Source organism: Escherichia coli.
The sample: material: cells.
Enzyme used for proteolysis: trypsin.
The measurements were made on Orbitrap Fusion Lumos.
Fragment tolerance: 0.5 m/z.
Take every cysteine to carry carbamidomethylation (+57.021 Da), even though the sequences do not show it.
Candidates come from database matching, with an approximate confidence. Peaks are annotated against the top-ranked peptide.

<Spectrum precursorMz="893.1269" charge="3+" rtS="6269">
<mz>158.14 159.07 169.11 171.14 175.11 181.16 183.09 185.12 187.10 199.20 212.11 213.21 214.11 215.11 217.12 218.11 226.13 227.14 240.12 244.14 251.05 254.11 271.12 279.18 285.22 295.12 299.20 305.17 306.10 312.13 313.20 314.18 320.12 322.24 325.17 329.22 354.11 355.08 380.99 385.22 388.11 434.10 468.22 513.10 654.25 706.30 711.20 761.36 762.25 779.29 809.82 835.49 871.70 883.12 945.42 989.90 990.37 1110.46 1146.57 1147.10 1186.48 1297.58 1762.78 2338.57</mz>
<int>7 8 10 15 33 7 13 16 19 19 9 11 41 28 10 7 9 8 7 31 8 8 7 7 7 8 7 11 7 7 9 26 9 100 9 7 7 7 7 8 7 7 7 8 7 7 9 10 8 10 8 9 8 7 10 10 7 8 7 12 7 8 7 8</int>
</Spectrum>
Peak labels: y1 +R at 175.11 | y2 +F at 322.24 | y6 at 761.36 | y11(2+) at 711.20 | y13(2+) +PV at 809.82 | y14(2+) +F at 883.12 | y18(2+) at 1147.10 | b2 +VV at 199.20 | b3 +D at 314.18 | b4 +A at 385.22 | b21(3+) at 835.49 | y1-NH3 at 158.14 | y2-NH3 at 305.17 | b2-H2O at 181.16 | a2 at 171.14
Top hit: VVDAQPM[+15.9949]RFPVQYVNRPNLDFR
ID confidence: good
Precursor mass error: -0.2 ppm | Share of listed intensity explained: 36% | Bonds covered: 9 of 21 | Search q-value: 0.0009 | Order taken from the database: Q5-R8, P10-V11, Q12-R16, P17-D20